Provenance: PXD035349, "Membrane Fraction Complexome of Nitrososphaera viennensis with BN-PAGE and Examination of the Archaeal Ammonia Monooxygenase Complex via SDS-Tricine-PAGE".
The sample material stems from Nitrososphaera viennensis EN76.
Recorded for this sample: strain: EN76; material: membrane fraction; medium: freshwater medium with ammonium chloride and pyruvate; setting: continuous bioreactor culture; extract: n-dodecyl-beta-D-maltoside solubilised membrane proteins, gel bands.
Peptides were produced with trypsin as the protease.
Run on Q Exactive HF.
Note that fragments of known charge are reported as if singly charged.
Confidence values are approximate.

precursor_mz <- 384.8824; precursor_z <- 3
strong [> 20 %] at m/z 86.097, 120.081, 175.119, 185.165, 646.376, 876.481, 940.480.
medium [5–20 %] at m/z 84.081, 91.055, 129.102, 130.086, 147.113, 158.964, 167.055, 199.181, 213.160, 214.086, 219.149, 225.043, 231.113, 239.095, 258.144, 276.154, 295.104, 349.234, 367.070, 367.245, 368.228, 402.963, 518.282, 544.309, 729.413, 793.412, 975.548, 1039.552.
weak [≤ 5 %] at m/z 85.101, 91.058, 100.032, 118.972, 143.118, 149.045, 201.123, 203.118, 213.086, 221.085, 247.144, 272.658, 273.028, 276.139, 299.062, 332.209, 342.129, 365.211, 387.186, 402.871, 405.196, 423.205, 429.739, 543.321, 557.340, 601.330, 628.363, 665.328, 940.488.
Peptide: LVFM[Oxidation]KLEEK
Assignment confidence: 0.99
Mods: oxidation on M4; Molecular formula: C53H89N11O15S; Calculated monoisotopic mass: 1151.6260 Da; Precursor mass error: -0.6 ppm; Matched intensity: 66%; Cleavages seen: 8 of 8; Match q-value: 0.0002; Source protein: ABC uptake transporter, permease protein (NVIE_024170, A0A060HU95); Species: Nitrososphaera viennensis; Measured neutral mass: 1151.625 Da; Stretches of unproven order: none
Marked peaks: y1 (147.113); y2 (276.154); y3 (405.196); y4 (518.282); y5 (646.376); y6 (793.412); y7 (940.480); y8 (1039.552); b2 (213.160); y1-H2O (129.102); y1-NH3 (130.086); y2-H2O (258.144); y3-H2O (387.186); y5-H2O (628.363); y6-CH4SO (729.413); y7-CH4SO (876.481); y8-CH4SO (975.548); a2 (185.165); internal VF-CO (219.149); internal VF (247.144); internal M[Oxidation]K (276.139); internal FM[Oxidation]K (423.205); imm. K-NH3 (84.081); imm. L/I (86.097); imm. F (120.081)